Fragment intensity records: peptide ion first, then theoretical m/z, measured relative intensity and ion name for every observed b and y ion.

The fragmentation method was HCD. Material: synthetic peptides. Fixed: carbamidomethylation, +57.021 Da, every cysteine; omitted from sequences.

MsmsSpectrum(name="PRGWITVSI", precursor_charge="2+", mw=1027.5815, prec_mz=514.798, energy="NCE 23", data=[(132.102, 19, "y1"), (219.134, 96, "y2"), (254.161, 1, "b2"), (318.202, 8, "y3"), (356.200, 8, "b6^2"), (405.735, 10, "b7^2"), (419.250, 3, "y4"), (449.251, 29, "b8^2"), (497.262, 3, "b4"), (610.346, 17, "b5"), (711.394, 31, "b6"), (810.462, 100, "b7"), (897.494, 24, "b8")])

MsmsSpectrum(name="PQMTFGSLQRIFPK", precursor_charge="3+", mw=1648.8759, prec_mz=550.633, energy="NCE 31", data=[(147.113, 14, "y1"), (226.119, 70, "b2"), (244.166, 74, "y2"), (357.159, 10, "b3"), (391.234, 9, "y3"), (458.207, 4, "b4"), (494.801, 3, "y8^2"), (523.311, 17, "y9^2"), (573.790, 23, "b10^2"), (596.846, 23, "y10^2"), (605.275, 2, "b5"), (630.332, 24, "b11^2"), (647.369, 49, "y11^2"), (660.419, 5, "y5"), (703.866, 14, "b12^2"), (712.890, 100, "y12^2"), (752.392, 2, "b13^2"), (776.919, 41, "y13^2"), (788.478, 7, "y6"), (901.562, 4, "y7"), (988.594, 6, "y8"), (1045.615, 12, "y9"), (1192.684, 8, "y10"), (1293.731, 5, "y11")])

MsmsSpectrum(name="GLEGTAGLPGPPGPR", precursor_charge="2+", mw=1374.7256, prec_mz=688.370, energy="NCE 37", data=[(171.113, 11, "b2"), (272.172, 1, "y2"), (300.155, 3, "b3"), (339.190, 2, "y7^2"), (357.177, 2, "b4"), (426.246, 3, "y4"), (523.299, 7, "y5"), (580.320, 6, "y6"), (677.373, 100, "y7"), (790.457, 7, "y8"), (847.478, 39, "y9"), (918.516, 25, "y10"), (1019.563, 7, "y11"), (1076.585, 18, "y12"), (1205.627, 5, "y13")])

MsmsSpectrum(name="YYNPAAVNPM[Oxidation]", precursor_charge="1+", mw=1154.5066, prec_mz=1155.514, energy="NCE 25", data=[(263.106, 84, "y2"), (377.149, 69, "y3"), (476.217, 20, "y4"), (680.304, 50, "b6"), (715.344, 62, "y7"), (779.372, 88, "b7"), (893.415, 100, "b8")])

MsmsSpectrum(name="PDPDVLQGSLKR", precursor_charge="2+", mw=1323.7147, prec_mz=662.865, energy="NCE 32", data=[(175.119, 13, "y1"), (213.087, 38, "b2"), (303.214, 2, "y2"), (401.251, 1, "y7^2"), (416.298, 2, "y3"), (425.167, 8, "b4"), (450.785, 9, "y8^2"), (503.330, 3, "y4"), (508.298, 3, "y9^2"), (524.235, 7, "b5"), (556.825, 100, "y10^2"), (560.352, 26, "y5"), (614.338, 12, "y11^2"), (637.319, 2, "b6"), (688.410, 33, "y6"), (801.494, 39, "y7"), (900.562, 17, "y8"), (1015.589, 11, "y9"), (1112.642, 34, "y10"), (1227.669, 5, "y11")])

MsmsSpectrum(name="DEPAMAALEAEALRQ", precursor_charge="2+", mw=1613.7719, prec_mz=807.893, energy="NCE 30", data=[(147.076, 35, "y1"), (245.077, 24, "b2"), (303.178, 29, "y2"), (342.130, 20, "b3"), (413.167, 38, "b4"), (416.262, 14, "y3"), (487.299, 27, "y4"), (544.207, 17, "b5"), (615.244, 17, "b6"), (616.341, 29, "y5"), (685.858, 46, "y13^2"), (687.378, 60, "y6"), (799.365, 11, "b8"), (816.421, 75, "y7"), (928.408, 8, "b9"), (929.505, 80, "y8"), (1000.542, 99, "y9"), (1071.579, 100, "y10"), (1202.620, 47, "y11"), (1273.657, 17, "y12"), (1370.710, 20, "y13"), (1468.710, 5, "b14")])

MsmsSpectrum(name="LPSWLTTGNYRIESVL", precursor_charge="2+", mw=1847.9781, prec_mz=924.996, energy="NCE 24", data=[(211.144, 17, "b2"), (298.176, 17, "b3"), (484.255, 58, "b4"), (597.340, 42, "b5"), (698.387, 17, "b6"), (716.430, 8, "y6"), (766.399, 42, "b13^2"), (809.915, 50, "b14^2"), (859.449, 100, "b15^2"), (868.454, 83, "y15^2"), (879.493, 8, "y7"), (993.536, 8, "y8"), (1050.558, 50, "y9"), (1151.605, 42, "y10"), (1252.653, 92, "y11"), (1365.737, 50, "y12"), (1551.817, 8, "y13"), (1638.849, 25, "y14")])

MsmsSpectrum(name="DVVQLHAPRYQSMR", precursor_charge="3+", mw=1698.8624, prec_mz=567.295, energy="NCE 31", data=[(175.119, 10, "y1"), (215.103, 37, "b2"), (261.129, 1, "y4^2"), (314.171, 10, "b3"), (442.230, 6, "b4"), (469.237, 15, "y7^2"), (504.756, 31, "y8^2"), (555.314, 4, "b5"), (573.285, 69, "y9^2"), (629.827, 64, "y10^2"), (684.313, 2, "y5"), (692.373, 3, "b6"), (693.857, 100, "y11^2"), (743.391, 97, "y12^2"), (763.410, 3, "b7")])

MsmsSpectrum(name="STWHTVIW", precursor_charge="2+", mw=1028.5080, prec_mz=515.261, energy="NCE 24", data=[(189.087, 19, "b2"), (205.097, 64, "y1"), (318.181, 18, "y2"), (356.674, 2, "b6^2"), (413.216, 1, "b7^2"), (512.225, 3, "b4"), (613.273, 6, "b5"), (712.341, 43, "b6"), (825.425, 100, "b7"), (841.436, 6, "y6")])

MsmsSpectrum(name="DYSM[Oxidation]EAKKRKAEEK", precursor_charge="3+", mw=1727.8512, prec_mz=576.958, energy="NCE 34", data=[(147.113, 31, "y1"), (276.155, 20, "y2"), (279.098, 20, "b2"), (366.130, 4, "b3"), (444.767, 4, "y7^2"), (544.333, 9, "y9^2"), (604.330, 5, "y5"), (608.854, 17, "y10^2"), (682.372, 20, "y11^2"), (725.888, 100, "y12^2"), (727.359, 19, "b12^2"), (791.880, 11, "b13^2")])

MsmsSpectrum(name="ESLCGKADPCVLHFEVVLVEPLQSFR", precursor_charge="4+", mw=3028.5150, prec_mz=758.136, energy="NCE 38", data=[(175.119, 20, "y1"), (217.082, 6, "b2"), (322.187, 6, "y2"), (325.685, 1, "y5^2"), (330.166, 1, "b3"), (374.211, 15, "y6^2"), (409.219, 17, "y3"), (490.197, 2, "b4"), (537.278, 33, "y4"), (559.734, 1, "b10^2"), (609.268, 2, "b11^2"), (650.362, 24, "y5"), (665.810, 2, "b12^2"), (675.313, 3, "b6"), (734.340, 12, "b13^2"), (746.350, 4, "b7"), (747.415, 100, "y6"), (807.874, 8, "b14^2"), (861.377, 19, "b8"), (872.395, 27, "b15^2"), (876.457, 24, "y7"), (921.929, 16, "b16^2"), (971.464, 7, "b17^2"), (975.526, 14, "y8"), (1088.610, 4, "y9"), (1118.460, 2, "b10"), (1217.529, 2, "b11"), (1330.613, 7, "b12")])

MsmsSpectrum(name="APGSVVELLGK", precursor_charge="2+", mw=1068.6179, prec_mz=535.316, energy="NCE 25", data=[(147.113, 1, "y1"), (169.097, 11, "b2"), (204.134, 6, "y2"), (226.119, 3, "b3"), (313.151, 4, "b4"), (317.218, 2, "y3"), (412.219, 3, "b5"), (430.302, 3, "y4"), (499.798, 100, "y10^2"), (511.287, 1, "b6"), (559.345, 4, "y5"), (658.413, 12, "y6"), (753.414, 1, "b8"), (757.482, 6, "y7"), (844.514, 4, "y8"), (866.498, 2, "b9"), (901.535, 21, "y9"), (998.588, 2, "y10")])